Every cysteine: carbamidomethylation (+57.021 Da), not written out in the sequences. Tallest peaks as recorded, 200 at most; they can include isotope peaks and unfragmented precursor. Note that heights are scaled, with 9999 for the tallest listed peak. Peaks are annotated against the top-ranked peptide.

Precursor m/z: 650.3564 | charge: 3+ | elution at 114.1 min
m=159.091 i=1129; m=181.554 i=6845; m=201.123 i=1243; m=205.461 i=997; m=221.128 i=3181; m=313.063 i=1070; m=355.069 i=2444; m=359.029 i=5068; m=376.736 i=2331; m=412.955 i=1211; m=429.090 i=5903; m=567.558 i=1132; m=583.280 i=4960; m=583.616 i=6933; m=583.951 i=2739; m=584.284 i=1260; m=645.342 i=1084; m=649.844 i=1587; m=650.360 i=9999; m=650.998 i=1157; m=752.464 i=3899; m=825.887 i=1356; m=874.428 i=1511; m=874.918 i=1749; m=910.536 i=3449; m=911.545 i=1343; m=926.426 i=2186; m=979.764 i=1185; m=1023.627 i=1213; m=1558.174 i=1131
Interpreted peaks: 752.464 (y(7)); 376.736 (y(7)++); 910.536 (y(9)); 1023.627 (y(10)); 221.128 (a(2)); 159.091 (imm W); 911.545 (y(9) isotope)
Proposed sequence: TFQTYWVLGTPQAVLPK (confidence 0.60); alternatively something unlisted (confidence 0.40)
Precursor neutral mass: 1948.047 Da

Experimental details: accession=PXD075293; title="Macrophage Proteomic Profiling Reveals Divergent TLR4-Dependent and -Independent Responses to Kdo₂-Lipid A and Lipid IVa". The biological source of the sample is Mus musculus. Recorded for this sample: strain: immortalized bone-marrow-derived macrophages (iBMDM); material: cells; genotype: wild type; treatment: Pam3CSK4 priming then transfected Kdo2-lipid A (double stimulation); time: 6 h priming then 24 h transfection. The proteins had been digested by trypsin. Tandem mass spectra were obtained on LTQ Orbitrap Elite by means of HCD fragmentation.